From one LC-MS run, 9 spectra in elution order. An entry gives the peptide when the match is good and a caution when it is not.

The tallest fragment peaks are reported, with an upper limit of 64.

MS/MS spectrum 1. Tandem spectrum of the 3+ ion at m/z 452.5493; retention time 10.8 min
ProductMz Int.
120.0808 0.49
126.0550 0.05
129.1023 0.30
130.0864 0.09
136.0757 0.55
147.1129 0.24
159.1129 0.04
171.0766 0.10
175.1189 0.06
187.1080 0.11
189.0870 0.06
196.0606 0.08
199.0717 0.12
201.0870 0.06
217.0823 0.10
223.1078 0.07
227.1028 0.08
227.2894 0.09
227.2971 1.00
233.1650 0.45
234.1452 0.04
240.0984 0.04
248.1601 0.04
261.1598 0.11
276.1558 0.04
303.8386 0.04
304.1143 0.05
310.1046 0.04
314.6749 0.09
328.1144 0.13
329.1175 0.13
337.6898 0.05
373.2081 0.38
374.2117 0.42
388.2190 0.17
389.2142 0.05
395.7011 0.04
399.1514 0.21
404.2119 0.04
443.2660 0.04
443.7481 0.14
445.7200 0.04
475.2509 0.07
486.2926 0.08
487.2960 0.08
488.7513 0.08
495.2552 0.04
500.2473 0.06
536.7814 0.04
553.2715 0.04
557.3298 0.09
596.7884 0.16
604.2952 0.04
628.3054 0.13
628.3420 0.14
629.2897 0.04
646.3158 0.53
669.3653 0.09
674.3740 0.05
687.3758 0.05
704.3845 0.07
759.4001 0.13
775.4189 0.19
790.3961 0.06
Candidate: YSESVK(cm)EAQEK
Estimated confidence: medium
Other possibilities: -
Peak identities:
mz,ion
147.1129,y_1
276.1558,y_2
404.2119,y_3
475.2509,y_4
604.2952,y_5
790.3961,y_6
395.7011,y_6²⁺
488.7513,y_8²⁺
553.2715,y_9²⁺
596.7884,y_10²⁺
129.1023,y_1-H2O
130.0864,y_1-NH3
223.1078,a_2
136.0757,imm(Y)

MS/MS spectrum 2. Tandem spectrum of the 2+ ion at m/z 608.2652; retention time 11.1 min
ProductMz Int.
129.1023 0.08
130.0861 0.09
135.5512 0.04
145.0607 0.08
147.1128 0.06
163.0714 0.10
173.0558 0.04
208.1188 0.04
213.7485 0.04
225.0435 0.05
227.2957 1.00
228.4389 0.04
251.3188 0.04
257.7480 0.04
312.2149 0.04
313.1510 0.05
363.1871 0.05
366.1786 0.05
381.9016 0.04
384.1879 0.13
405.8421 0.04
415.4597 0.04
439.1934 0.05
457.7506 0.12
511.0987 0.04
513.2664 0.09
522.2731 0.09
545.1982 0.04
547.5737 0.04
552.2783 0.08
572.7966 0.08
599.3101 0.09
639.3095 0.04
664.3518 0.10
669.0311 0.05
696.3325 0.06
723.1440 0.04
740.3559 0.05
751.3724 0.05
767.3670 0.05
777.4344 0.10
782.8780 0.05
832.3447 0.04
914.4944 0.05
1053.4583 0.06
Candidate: APNTPASGANGDGS
Estimated confidence: fairly high
Other possibilities: -
PTMs: none
Calculated mass: 1214.5164 Da
Peak identities:
mz,ion
163.0714,y_2
832.3447,y_10
384.1879,b_4
552.2783,b_6
639.3095,b_7
696.3325,b_8
767.3670,b_9
1053.4583,b_12
145.0607,y_2-H2O
366.1786,b_4-H2O

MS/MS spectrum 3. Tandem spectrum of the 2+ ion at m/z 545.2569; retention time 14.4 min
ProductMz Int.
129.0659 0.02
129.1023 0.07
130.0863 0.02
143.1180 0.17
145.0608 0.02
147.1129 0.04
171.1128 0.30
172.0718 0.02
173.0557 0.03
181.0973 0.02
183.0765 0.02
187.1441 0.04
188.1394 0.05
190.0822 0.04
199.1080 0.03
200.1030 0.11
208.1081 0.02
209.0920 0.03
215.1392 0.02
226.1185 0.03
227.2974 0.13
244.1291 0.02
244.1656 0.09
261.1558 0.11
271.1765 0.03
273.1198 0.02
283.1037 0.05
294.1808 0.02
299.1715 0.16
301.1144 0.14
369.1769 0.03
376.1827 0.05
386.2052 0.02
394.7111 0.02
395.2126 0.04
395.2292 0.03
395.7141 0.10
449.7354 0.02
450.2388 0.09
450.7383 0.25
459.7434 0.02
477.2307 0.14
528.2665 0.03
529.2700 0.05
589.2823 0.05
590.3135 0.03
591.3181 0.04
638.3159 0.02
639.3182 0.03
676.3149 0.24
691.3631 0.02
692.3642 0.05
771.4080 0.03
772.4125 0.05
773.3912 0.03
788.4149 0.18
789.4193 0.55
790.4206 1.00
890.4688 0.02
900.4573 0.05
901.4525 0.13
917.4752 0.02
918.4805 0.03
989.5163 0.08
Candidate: N(deam)GQISSEEPK
Estimated confidence: medium
Other possibilities: -
Peak identities:
mz,ion
147.1129,y_1
244.1656,y_2
589.2823,y_5
676.3149,y_6
173.0557,b_2
301.1144,b_3
129.1023,y_1-H2O
130.0863,y_1-NH3
283.1037,b_3-H2O
145.0608,a_2
273.1198,a_3

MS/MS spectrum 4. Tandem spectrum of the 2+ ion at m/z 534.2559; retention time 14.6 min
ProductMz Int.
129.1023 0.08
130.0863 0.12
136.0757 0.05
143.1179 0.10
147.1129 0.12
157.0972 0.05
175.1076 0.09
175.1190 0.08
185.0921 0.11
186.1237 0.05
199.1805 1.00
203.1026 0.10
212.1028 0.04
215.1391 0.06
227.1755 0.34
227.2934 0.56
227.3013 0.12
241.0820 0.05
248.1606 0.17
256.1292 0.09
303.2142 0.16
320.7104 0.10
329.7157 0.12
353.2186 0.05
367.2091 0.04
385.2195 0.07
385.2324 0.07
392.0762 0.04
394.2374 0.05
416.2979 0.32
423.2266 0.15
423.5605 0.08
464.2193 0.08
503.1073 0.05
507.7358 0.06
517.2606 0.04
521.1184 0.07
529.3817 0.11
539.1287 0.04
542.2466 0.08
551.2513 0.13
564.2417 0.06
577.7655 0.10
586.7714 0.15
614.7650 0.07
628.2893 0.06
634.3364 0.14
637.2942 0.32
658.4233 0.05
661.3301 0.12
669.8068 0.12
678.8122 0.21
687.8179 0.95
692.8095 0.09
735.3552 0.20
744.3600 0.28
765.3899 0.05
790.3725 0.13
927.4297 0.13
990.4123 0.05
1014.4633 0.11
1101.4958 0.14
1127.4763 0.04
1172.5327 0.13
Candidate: EC(triox)EEIIRK
Estimated confidence: fairly high
Other possibilities: -
PTMs: trioxidation on C2
Calculated mass: 1066.4965 Da
Peak identities:
mz,ion
147.1129,y_1
303.2142,y_2
416.2979,y_3
529.3817,y_4
658.4233,y_5
329.7157,y_5²⁺
394.2374,y_6²⁺
539.1287,b_4
129.1023,y_1-H2O
130.0863,y_1-NH3
320.7104,y_5-H2O²⁺
385.2324,y_6-H2O²⁺
392.0762,b_3-H2O
521.1184,b_4-H2O

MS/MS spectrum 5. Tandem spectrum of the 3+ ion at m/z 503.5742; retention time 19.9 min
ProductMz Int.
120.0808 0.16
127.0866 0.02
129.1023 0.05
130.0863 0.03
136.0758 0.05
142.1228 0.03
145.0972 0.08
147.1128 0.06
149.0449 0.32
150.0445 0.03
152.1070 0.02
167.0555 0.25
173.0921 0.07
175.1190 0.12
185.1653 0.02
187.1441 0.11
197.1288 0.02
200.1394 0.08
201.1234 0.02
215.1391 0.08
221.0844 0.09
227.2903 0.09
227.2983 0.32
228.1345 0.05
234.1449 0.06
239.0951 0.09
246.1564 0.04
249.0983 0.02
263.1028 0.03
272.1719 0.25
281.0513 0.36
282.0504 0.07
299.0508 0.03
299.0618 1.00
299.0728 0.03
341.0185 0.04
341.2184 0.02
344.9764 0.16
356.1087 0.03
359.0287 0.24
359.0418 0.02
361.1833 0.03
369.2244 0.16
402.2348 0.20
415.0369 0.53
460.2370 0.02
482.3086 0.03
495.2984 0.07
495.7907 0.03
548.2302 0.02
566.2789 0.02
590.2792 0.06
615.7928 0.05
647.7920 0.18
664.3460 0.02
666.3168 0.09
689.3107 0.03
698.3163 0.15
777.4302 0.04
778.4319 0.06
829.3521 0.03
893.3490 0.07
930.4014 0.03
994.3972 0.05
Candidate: no peptide assigned

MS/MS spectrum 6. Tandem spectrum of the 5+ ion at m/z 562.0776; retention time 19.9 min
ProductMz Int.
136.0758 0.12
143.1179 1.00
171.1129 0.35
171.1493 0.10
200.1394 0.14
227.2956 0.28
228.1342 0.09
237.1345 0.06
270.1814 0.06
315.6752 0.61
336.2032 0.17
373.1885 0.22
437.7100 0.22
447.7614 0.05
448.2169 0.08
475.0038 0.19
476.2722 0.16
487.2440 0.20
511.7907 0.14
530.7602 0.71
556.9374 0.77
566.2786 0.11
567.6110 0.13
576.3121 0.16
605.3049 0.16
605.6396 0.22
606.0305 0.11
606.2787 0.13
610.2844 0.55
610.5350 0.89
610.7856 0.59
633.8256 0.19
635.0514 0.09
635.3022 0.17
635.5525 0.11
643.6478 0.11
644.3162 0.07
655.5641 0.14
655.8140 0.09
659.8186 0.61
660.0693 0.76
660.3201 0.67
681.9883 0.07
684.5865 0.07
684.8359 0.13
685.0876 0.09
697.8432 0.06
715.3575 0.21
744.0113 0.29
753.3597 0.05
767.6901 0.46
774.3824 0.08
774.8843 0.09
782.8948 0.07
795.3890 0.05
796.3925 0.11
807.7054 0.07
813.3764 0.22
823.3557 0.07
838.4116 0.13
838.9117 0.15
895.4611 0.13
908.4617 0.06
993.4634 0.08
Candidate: AVVVHAGEDDLGRGGNQASVEN(deam)GNAGRR
Estimated confidence: fairly high
Other possibilities: -
PTMs: deamidation on N22
Calculated mass: 2805.3502 Da
Peak identities:
mz,ion
315.6752,y_6²⁺
373.1885,y_7²⁺
437.7100,y_8²⁺
487.2440,y_9²⁺
530.7602,y_10²⁺
566.2786,y_11²⁺
567.6110,y_17³⁺
605.3049,y_18³⁺
643.6478,y_19³⁺
681.9883,y_20³⁺
744.0113,y_22³⁺
767.6901,y_23³⁺
813.3764,y_24³⁺
171.1129,b_2
270.1814,b_3
993.4634,b_10
774.3824,b_16²⁺
838.4116,b_17²⁺
143.1179,a_2
336.2032,VVH internal
605.6396,y_18³⁺+i
774.8843,b_16²⁺+i
838.9117,b_17²⁺+i

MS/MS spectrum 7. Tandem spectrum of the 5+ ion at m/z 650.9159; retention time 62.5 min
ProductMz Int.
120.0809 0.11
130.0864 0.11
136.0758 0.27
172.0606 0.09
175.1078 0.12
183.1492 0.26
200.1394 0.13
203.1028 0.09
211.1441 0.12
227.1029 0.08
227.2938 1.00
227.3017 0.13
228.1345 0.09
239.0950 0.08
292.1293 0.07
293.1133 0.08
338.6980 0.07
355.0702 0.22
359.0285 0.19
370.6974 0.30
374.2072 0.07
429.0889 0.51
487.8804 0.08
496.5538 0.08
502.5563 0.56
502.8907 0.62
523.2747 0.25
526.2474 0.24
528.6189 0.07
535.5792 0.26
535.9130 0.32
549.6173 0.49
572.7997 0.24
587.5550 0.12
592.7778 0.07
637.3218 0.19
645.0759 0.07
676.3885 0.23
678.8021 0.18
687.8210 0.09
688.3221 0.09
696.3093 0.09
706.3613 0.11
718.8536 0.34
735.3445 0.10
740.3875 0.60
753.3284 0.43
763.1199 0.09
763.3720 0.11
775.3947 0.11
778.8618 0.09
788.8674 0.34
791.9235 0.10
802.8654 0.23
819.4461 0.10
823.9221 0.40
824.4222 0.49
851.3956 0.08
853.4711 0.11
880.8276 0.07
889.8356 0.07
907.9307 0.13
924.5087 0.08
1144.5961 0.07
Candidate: TTGIVLDSGDGVTHNVPIYEGYALPHAIM(ox)R with a calcium ion in place of two protons (+37.947 Da); the site is not settled
Estimated confidence: very low
Other possibilities: TTGIVLDSGDGVTHNVPIYEGYALP(ox)HAIMR and a calcium ion in place of two protons (+37.947 Da), position not fixed by the fragments - very low
These differ only in where the modification sits.
Peak identities under the best match:
mz,ion
740.3875,y_6
370.6974,y_6²⁺
853.4711,y_7
924.5087,y_8
1144.5961,y_10
572.7997,y_10²⁺
637.3218,y_11²⁺
718.8536,y_12²⁺
775.3947,y_13²⁺
823.9221,y_14²⁺
549.6173,y_14³⁺
203.1028,b_2
696.3093,b_14²⁺
753.3284,b_15²⁺
802.8654,b_16²⁺
851.3956,b_17²⁺
907.9307,b_18²⁺
676.3885,y_6-CH4SO
338.6980,y_6-CH4SO²⁺
791.9235,y_14-CH4SO²⁺
175.1078,a_2
292.1293,GYA internal
374.2072,PIY internal
136.0758,imm(Y)
824.4222,y_14²⁺+i

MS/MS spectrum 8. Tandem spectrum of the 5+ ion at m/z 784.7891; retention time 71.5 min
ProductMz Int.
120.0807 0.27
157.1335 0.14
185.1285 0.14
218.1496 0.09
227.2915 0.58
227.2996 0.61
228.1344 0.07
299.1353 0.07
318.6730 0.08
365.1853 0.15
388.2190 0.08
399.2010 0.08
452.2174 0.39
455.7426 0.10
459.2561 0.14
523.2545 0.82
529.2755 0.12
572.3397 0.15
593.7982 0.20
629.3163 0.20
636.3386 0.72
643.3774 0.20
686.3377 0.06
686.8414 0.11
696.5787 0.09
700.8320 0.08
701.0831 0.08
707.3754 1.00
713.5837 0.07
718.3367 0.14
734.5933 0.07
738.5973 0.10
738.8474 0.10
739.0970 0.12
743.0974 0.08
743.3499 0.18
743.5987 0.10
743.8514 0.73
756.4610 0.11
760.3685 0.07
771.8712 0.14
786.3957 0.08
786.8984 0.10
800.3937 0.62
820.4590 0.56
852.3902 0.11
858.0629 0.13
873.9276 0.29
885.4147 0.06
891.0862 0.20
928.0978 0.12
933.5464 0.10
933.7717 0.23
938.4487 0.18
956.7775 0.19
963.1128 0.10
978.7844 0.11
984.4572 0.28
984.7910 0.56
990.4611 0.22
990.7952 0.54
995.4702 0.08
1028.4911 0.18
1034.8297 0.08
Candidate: YGVKPHDIFEANDLFENTN(deam)HTQVQSTLLALASM(ox)AK
Estimated confidence: low
Other possibilities: YGVKPHDIFEANDLFENTNHTQ(deam)VQSTLLALASM(ox)AK - very low; YGVKPHDIFEANDLFENTNHTQVQ(deam)STLLALASM(ox)AK - very low; YGVKPHDIFEANDLFEN(deam)TNHTQVQSTLLALASM(ox)AK - very low
These differ only in where the modification sits.
Peak identities under the best match:
mz,ion
218.1496,y_2
365.1853,y_3
452.2174,y_4
523.2545,y_5
636.3386,y_6
318.6730,y_6²⁺
707.3754,y_7
820.4590,y_8
933.5464,y_9
399.2010,b_7²⁺
455.7426,b_8²⁺
529.2755,b_9²⁺
593.7982,b_10²⁺
629.3163,b_11²⁺
686.3377,b_12²⁺
743.8514,b_13²⁺
800.3937,b_14²⁺
873.9276,b_15²⁺
938.4487,b_16²⁺
995.4702,b_17²⁺
858.0629,b_22³⁺
891.0862,b_23³⁺
933.7717,b_24³⁺
388.2190,y_4-CH4SO
459.2561,y_5-CH4SO
572.3397,y_6-CH4SO
643.3774,y_7-CH4SO
756.4610,y_8-CH4SO
157.1335,LA-CO internal
185.1285,LA internal
228.1344,QV internal
120.0807,imm(F)

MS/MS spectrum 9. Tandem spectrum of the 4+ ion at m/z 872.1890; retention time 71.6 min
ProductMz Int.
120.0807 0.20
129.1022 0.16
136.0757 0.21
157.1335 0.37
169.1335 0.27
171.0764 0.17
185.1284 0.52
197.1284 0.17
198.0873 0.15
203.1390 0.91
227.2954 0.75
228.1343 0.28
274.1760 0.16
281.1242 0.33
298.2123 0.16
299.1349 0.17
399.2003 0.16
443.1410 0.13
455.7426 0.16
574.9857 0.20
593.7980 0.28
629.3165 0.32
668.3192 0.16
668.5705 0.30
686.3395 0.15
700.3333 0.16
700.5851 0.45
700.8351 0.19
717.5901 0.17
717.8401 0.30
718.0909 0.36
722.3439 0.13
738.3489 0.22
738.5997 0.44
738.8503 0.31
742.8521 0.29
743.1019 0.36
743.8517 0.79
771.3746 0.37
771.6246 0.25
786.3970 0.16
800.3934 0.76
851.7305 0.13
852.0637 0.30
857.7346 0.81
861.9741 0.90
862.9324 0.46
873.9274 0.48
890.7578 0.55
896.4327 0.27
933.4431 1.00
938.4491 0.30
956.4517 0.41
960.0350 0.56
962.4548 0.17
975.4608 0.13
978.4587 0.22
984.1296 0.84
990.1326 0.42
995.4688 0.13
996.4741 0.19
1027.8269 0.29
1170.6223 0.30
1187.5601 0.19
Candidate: YGVKPHDIFEANDLFENTNHTQVQSTLLALA
Estimated confidence: high
Other possibilities: -
PTMs: none
Calculated mass: 3484.7263 Da
Peak identities:
mz,ion
203.1390,y_2
274.1760,y_3
399.2003,b_7²⁺
455.7426,b_8²⁺
593.7980,b_10²⁺
629.3165,b_11²⁺
686.3395,b_12²⁺
743.8517,b_13²⁺
800.3934,b_14²⁺
873.9274,b_15²⁺
938.4491,b_16²⁺
995.4688,b_17²⁺
857.7346,b_22³⁺
890.7578,b_23³⁺
933.4431,b_24³⁺
962.4548,b_25³⁺
185.1284,y_2-H2O
298.2123,LLA internal
120.0807,imm(F)
136.0757,imm(Y)

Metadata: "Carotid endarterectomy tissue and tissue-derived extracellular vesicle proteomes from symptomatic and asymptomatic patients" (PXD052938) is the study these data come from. Sample origin: Homo sapiens. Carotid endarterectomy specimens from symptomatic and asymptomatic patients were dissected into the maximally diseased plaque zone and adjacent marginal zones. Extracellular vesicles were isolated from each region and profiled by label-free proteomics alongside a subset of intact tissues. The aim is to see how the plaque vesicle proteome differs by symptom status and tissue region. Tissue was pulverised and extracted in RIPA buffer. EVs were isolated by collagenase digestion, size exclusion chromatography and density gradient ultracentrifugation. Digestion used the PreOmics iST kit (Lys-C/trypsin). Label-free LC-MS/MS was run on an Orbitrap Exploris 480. Peptides were produced with trypsin as the protease. Instrument and fragmentation method: Orbitrap Exploris 480, HCD.